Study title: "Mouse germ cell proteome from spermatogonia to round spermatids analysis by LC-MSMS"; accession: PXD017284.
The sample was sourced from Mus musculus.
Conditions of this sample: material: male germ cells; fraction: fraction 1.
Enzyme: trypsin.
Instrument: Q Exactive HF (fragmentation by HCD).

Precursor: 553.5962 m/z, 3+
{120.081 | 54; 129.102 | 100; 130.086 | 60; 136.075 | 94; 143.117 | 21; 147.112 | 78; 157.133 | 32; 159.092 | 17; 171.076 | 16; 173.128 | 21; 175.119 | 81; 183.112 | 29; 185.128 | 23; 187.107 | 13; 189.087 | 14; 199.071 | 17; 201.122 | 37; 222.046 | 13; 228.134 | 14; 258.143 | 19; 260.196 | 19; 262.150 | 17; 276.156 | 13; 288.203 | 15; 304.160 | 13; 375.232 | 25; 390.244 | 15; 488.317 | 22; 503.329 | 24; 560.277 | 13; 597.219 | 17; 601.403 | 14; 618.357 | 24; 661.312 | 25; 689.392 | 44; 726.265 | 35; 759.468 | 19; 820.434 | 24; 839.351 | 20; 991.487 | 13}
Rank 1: HSEQDELMADISKR
P(correct): 99%
Formula: C67H111N21O26S
Calculated monoisotopic mass: 1657.7730 Da
Cleavages seen: 8 of 13
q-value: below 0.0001
Source protein: Melanoma inhibitory activity protein 2 (Mia2, Q91ZV0)
Residues: 756-769
Protein's organism: Mus musculus
Measured neutral mass: 1657.767 Da
Order not fixed by the main ion series: H1-D5, S12-K13
Annotated peaks: 175.119 y1 | 390.244 y3 | 503.329 y4 | 597.219 b5 | 618.357 y5 | 689.392 y6 | 726.265 b6 | 820.434 y7 | 839.351 b7